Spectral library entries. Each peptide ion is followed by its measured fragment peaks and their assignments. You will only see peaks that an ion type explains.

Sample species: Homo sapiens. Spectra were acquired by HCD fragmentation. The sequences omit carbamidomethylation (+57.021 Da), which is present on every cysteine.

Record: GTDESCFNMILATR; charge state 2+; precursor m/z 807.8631
102.055=19 <immonium E>,
104.053=11 <immonium M>,
112.087=12 <immonium R-NH3>,
120.081=100 <immonium F>,
131.081=23 <a2+>,
133.043=17 <immonium C(cam)>,
141.066=58 <b2-H2O+>,
158.093=14 <y1-NH3+>,
159.077=19 <b2+>,
175.119=77 <y1+>,
189.088=5 <internal-TD-CO>,
199.071=23 <internal-TD-H2O>,
217.082=35 <internal-TD>,
245.077=56 <internal-DE>,
248.070=12 <internal-SC>,
256.093=61 <b3-H2O+>,
259.141=14 <y2-NH3+>,
262.119=15 <internal-FN>,
276.167=32 <y2+>,
314.098=12 <internal-DES-H2O>,
330.179=6 <y3-NH3+>,
332.110=15 <internal-DES>,
347.204=71 <y3+>,
359.175=6 <internal-NMI>,
385.135=5 <b4-H2O+>,
393.159=13 <internal-FNM>,
422.152=13 <internal-CFN>,
460.289=90 <y4+>,
573.373=43 <y5+>,
704.414=52 <y6+>,
801.423=10 <y7-NH3+>,
818.455=87 <y7+>,
965.523=65 <y8+>,
1125.556=54 <y9+>,
1212.591=62 <y10+>,
1341.618=6 <y11+>
Chance of being right: 99%